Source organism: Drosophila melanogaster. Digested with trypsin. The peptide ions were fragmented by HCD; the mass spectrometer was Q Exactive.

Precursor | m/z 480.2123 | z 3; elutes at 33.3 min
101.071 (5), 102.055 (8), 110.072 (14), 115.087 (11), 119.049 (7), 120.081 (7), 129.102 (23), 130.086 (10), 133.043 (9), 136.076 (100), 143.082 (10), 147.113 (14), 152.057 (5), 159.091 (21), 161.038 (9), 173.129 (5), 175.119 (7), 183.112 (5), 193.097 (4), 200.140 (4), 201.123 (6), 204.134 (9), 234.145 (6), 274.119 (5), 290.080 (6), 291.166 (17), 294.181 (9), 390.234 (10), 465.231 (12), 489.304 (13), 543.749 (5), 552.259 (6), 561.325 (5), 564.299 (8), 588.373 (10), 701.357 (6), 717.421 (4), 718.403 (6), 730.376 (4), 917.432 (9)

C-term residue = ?
It is lysine (K).

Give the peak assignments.
147.113 y1, 204.134 y2, 291.166 y3, 465.231 y5, 564.299 y6, 701.357 y7, 917.432 y9, 552.259 y10++, 129.102 y1-H2O, 130.086 y1-NH3, 543.749 y10-NH3++, 193.097 a2, 274.119 internal-WS, 102.055 imm E, 110.072 imm H, 136.076 imm Y, 159.091 imm W

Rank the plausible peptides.
* YGDWSEHVSSSGK (very high, 99%)

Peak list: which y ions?
y1, y2, y3, y5, y6, y7, y9 and y10.

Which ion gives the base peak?
At m/z 136.076: imm Y, corresponding to the immonium ion of tyrosine.